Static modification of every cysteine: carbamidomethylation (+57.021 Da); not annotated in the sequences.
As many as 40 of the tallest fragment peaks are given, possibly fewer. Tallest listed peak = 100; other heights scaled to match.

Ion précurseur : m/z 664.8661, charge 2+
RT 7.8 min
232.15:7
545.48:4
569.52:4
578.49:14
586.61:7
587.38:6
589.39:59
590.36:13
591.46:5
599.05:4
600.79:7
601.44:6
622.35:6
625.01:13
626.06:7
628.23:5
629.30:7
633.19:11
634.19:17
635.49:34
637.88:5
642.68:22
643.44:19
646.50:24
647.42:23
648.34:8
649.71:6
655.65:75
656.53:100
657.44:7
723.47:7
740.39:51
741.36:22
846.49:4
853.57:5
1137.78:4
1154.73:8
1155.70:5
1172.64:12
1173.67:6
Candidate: RPVQSGDITTVR
Confidence: highly likely, 90%
Modifications: none
Matched intensity: 39%
Cleavages seen: 3 of 11
Identified fragments: y_5 589.39; y_11 1172.64; b_7 740.39; b_8 +I 853.57; b_7-17 723.47; precursor-18^2 655.65; y_5 iso1 590.36; b_7 iso1 741.36; y_11 iso1 1173.67

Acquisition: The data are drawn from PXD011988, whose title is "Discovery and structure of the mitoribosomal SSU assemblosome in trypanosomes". Sampled organism(s): Trypanosoma brucei brucei TREU927. Recorded for this sample: strain: TREU927; material: affinity-purified mitoribosomal small subunit assembly intermediate. Protein digestion was performed with trypsin. Instrument used: LTQ Orbitrap Elite. The fragment scans are low resolution (about ±0.5 m/z).